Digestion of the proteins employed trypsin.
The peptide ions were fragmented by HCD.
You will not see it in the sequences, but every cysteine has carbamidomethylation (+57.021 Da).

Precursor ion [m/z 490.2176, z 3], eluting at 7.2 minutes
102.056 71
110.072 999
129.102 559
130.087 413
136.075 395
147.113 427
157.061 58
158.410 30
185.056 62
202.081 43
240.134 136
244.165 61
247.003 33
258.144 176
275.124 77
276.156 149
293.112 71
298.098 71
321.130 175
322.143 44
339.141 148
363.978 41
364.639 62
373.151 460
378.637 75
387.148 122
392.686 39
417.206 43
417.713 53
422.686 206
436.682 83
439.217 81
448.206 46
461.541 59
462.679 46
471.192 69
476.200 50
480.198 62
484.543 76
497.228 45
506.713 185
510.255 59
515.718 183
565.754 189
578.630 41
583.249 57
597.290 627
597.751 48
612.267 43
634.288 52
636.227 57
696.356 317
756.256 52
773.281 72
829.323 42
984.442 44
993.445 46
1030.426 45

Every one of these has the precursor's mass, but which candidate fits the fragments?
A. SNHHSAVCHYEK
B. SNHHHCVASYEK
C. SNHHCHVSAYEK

Chosen: C (SNHHCHVSAYEK). Ion types: b and y; matched: 12 for A, 17 for B and 21 for C.

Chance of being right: 0.99
Explained peaks: 102.056: imm. E, 110.072: imm. H, 129.102: y1-H2O, 130.087: y1-NH3, 136.075: imm. Y, 147.113: y1, 185.056: b2-NH3, 202.081: b2, 258.144: y2-H2O, 275.124: int. HH, 276.156: y2, 293.112: int. YE, 298.098: int. HC, 321.130: b3-H2O, 339.141: b3, 378.637: b6-NH3(2+), 387.148: b6(2+), 417.206: y7(2+), 436.682: b7(2+), 439.217: y3, 448.206: a4, 471.192: b8-H2O(2+), 476.200: b4, 480.198: b8(2+), 484.543: prec-NH3(3+), 497.228: y8(2+), 506.713: b9-H2O(2+), 510.255: y4, 515.718: b9(2+), 565.754: y9(2+), 597.290: y5, 634.288: y10(2+), 636.227: b5, 696.356: y6, 756.256: b6-NH3, 773.281: b6, 993.445: y8, 1030.426: b9